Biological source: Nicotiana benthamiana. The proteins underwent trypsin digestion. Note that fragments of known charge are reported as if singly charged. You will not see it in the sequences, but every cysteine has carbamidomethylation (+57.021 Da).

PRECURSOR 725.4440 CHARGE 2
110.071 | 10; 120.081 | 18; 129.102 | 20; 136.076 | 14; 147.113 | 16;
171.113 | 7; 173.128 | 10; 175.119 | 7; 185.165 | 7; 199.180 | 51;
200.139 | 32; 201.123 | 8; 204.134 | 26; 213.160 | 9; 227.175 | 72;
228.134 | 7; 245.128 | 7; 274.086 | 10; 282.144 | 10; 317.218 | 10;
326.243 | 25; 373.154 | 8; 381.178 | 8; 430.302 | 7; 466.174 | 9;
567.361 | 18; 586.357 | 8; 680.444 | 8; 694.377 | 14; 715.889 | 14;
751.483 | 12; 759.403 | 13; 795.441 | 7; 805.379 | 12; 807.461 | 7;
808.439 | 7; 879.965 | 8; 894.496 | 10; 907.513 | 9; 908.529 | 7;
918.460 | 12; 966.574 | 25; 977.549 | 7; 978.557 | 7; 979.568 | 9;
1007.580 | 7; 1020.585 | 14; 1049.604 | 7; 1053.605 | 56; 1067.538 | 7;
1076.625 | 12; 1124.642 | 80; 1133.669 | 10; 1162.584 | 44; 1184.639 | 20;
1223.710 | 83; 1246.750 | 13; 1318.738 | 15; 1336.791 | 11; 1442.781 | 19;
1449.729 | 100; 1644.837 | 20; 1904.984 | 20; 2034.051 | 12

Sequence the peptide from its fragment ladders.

Taking the precursor at m/z 725.4440 with its charge of 2+, we get a neutral mass of 1448.873 Da.

Here is the y series, read from the C-terminus and starting from water plus a proton (19.018):
y1 147.113: +128.095 = K
y2 204.134: +57.021 = G
y3 317.218: +113.084 = L/I
y4 430.302: +113.084 = L/I
y5 567.361: +137.059 = H
y6 680.444: +113.083 = L/I
y7 751.483: +71.039 = A
y9 966.574: +215.091 = a mass that would fit N + T, or Q + S
y10 1053.605: +87.031 = S
y11 1124.642: +71.037 = A
y12 1223.710: +99.068 = V
y13 1336.791: +113.081 = L/I
Gap between the last y ion and the whole peptide (MH+): 113.09 = L/I

b ladder (N-terminus first), start = proton (1.007):
b2 227.175: +226.168 = maybe L/I + L/I
b3 326.243: +99.068 = V
b? 1020.585: +694.342 = a stretch that the mass alone does not identify
b? 1133.669: +113.084 = L/I
b? 1246.750: +113.081 = L/I
Interval from the last b ion to the full peptide (MH+ less H2O): 185.12 = a mass that would fit G + K

These singly charged ions give only part of the sequence: LLVAS<gap 215.091>ALHLLGK. Each L may be isoleucine.

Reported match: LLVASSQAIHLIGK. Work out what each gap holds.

215.091 = SQ (calculated 215.091)
Whole peptide: calculated 1448.871 Da, measured 1448.873.

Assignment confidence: 99%
Interpreted peaks: imm H (110.071) | y1-H2O (129.102) | y1 (147.113) | VA internal (171.113) | LV-CO internal (185.165) | a2 (199.180) | y2 (204.134) | LV internal (213.160) | b2 (227.175) | y3 (317.218) | b3 (326.243) | y4 (430.302) | y5 (567.361) | y6 (680.444) | y7 (751.483) | y9 (966.574) | b10 (1020.585) | y10 (1053.605) | y11 (1124.642) | b11 (1133.669) | y12 (1223.710) | b12 (1246.750) | y13 (1336.791)